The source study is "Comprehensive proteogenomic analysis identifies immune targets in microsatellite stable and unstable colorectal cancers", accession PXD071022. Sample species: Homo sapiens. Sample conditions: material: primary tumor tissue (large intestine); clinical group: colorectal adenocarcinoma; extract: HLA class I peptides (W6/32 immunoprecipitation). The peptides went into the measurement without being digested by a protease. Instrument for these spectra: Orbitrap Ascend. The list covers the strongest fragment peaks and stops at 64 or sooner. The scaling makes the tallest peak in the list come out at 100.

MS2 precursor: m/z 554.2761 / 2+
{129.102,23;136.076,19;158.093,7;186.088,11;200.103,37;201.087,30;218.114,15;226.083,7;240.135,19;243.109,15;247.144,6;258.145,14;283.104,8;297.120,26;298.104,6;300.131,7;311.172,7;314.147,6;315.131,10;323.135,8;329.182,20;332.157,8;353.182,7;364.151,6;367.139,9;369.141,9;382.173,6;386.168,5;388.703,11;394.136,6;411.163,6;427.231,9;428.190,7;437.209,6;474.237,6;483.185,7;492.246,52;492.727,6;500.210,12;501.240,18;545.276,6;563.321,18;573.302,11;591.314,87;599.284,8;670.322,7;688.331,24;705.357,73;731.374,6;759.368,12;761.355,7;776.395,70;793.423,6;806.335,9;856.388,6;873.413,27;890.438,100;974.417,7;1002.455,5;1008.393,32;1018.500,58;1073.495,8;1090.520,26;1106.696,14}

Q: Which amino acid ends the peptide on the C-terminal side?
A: Alanine, symbol A.

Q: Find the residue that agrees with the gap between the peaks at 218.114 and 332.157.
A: Delta = 114.043; match: asparagine (N) (residue mass 114.043).

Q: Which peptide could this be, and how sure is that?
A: KEAYVNANQA (confident)

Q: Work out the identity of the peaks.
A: y2 +QA = 218.114; y3 +N = 332.157; b2 +KE = 258.145; b3 +A = 329.182; b4 +Y = 492.246; b5 +V = 591.314; b6 +N = 705.357; b6^2+ = 353.182; b7 +A = 776.395; b7^2+ = 388.703; b8 +N = 890.438; b9 +Q = 1018.500; y2-H2O = 200.103; y2-NH3 = 201.087; y3-H2O = 314.147; y3-NH3 = 315.131; y4-NH3 = 386.168; y5-NH3 = 500.210; y6-NH3 = 599.284; b2-H2O = 240.135; b3-H2O = 311.172; b4-H2O = 474.237; b5-H2O = 573.302; b6-NH3 = 688.331; b7-NH3 = 759.368; b8-NH3 = 873.413; b8-NH3^2+ = 437.209; b9-NH3^2+ = 501.240; a5 = 563.321; parent-H2O^2+ = 545.276; int. NA-CO = 158.093; int. NA = 186.088; int. NQ = 243.109; int. NAN = 300.131; int. EAY = 364.151; int. NANQ = 428.190; Imm-Y = 136.076

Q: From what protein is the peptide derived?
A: Mini-chromosome maintenance complex-binding protein (MCMBP, Q9BTE3), residues 142 to 151.